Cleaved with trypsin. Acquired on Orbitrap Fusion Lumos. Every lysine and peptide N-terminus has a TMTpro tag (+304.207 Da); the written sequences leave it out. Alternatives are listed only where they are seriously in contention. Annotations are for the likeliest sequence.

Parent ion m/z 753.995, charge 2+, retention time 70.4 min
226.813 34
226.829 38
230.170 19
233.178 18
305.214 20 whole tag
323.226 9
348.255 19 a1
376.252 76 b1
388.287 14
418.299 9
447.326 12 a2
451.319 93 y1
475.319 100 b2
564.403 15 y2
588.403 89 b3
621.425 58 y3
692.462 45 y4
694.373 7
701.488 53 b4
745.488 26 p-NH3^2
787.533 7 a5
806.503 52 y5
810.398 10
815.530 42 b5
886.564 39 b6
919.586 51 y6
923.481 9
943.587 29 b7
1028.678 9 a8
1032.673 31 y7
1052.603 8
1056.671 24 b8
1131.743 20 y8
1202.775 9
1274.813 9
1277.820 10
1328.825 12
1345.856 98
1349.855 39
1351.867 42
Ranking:
1) AVILNAGIK	99%
Molecular formula: C57[13C]14H125N13[15N]4O17 | Explained intensity: 70% | Cleavages seen: 8 of 8 | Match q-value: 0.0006 | Neutral mass: 1505.975 Da | Order not fixed by the main ion series: none